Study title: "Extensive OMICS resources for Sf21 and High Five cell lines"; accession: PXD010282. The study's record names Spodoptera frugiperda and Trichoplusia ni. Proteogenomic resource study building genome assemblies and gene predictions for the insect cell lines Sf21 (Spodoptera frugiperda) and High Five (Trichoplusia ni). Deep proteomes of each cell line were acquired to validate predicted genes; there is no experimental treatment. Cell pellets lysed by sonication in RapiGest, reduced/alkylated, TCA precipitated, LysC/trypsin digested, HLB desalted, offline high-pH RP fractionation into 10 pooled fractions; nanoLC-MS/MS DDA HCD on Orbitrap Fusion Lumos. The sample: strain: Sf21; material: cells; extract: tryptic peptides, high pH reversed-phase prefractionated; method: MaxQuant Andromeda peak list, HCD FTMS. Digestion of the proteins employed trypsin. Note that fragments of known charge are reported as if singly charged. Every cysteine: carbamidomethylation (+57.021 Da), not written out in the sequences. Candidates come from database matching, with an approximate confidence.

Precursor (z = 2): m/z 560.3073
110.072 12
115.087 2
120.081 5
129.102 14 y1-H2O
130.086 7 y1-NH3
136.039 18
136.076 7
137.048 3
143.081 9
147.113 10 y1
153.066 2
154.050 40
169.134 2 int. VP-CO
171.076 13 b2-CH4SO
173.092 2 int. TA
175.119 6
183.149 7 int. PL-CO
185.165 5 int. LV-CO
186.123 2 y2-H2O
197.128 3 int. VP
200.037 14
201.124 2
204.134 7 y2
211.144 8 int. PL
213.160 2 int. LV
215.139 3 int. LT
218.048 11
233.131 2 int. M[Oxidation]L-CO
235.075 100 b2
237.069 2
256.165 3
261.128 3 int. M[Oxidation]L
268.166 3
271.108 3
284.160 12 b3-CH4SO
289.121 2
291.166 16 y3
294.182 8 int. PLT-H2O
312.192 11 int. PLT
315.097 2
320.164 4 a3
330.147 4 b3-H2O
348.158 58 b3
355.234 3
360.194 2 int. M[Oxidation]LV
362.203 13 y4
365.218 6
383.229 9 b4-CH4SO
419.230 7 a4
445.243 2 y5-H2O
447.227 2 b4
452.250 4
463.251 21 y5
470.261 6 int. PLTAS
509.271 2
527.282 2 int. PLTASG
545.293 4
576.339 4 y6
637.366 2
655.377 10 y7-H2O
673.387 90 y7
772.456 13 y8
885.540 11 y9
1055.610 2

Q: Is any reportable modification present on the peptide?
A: Yes, modified as follows: oxidation on M2.

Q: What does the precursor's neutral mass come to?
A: By the relation M = (m/z − 1.00728) × 2, M is 1118.600 Da.

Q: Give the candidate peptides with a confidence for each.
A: SM[Oxidation]LVPLTASGK
ID confidence: almost certain, 99%

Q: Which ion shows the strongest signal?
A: The peak at m/z 235.075 comes from b2, that is, the first 2 residues (SM), charge 1+.

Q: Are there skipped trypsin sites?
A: Zero missed sites.

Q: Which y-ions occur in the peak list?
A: y1, y2, y3, y4, y5, y6, y7, y8 and y9.

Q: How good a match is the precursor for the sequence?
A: Using the theoretical m/z of 560.3075, one obtains an error of -0.4 ppm.